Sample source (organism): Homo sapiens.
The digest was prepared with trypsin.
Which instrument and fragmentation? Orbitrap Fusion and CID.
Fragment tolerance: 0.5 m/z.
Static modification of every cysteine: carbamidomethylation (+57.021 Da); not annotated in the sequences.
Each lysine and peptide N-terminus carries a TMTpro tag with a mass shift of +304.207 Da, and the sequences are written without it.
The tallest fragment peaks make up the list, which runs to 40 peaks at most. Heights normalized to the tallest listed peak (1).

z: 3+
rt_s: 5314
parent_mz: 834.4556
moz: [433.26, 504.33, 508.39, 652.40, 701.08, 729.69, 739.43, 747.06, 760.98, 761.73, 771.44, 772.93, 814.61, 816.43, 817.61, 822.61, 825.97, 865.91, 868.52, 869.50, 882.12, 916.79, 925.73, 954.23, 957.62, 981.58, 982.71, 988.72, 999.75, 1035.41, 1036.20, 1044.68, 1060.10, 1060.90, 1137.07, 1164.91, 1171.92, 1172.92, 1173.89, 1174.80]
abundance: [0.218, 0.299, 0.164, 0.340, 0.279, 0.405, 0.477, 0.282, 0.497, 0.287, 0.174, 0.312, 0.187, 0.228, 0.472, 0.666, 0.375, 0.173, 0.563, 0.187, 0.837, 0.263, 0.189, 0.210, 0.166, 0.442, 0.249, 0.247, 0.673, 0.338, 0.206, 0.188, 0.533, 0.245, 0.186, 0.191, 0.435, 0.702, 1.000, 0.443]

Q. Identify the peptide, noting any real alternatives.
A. QAPGLSVSGPQGHLESGSGK, 99%

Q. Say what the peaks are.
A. b1 (433.26) | b2 (504.33) | y2 (508.39) | y4 (652.40) | y11 2+ (701.08) | y12 2+ (729.69) | y5 (739.43) | b13 2+ (760.98) | b5 (771.44) | y13 2+ (772.93) | b14 2+ (817.61) | y14 2+ (822.61) | y15 2+ (865.91) | y6 (868.52) | y6 isotope (869.50) | b15 2+ (882.12) | b16 2+ (925.73) | b17 2+ (954.23) | b7 (957.62) | y7 (981.58) | y7 isotope (982.71) | b18-H2O 2+ (988.72) | y18 2+ (999.75) | y19 2+ (1035.41) | b8 (1044.68)

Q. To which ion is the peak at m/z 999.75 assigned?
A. At m/z 999.75 the ion is y18 2+, which denotes the last 18 residues (PGLSVSGPQGHLESGSGK), charge 2+.

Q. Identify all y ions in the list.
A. y2, y4, y5, y6, y7, y11, y12, y13, y14, y15, y18 and y19.